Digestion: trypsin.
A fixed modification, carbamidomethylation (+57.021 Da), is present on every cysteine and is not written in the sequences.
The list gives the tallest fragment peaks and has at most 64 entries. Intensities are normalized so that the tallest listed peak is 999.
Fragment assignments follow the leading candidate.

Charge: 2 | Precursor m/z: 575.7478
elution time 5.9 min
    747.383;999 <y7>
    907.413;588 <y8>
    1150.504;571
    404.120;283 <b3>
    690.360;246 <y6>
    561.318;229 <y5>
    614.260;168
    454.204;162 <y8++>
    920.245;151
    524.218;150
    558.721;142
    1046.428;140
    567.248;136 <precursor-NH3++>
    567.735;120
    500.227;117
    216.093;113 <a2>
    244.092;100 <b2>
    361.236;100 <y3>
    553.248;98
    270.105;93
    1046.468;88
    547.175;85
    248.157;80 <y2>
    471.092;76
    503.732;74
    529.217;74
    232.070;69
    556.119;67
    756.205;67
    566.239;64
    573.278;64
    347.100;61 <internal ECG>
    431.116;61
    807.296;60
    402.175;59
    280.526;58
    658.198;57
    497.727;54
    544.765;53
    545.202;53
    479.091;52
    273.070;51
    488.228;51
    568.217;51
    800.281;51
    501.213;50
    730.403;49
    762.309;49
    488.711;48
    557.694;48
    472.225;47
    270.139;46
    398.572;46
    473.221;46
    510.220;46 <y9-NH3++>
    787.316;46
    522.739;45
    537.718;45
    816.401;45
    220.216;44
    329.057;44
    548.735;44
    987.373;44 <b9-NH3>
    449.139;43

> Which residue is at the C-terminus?
K, lysine.

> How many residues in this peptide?
Residue count: 10.

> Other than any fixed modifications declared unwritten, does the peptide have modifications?
The answer is no.

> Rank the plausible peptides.
1) NECGEEALTK (prob. 0.99)

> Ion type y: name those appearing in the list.
y2, y3, y5, y6, y7 and y8.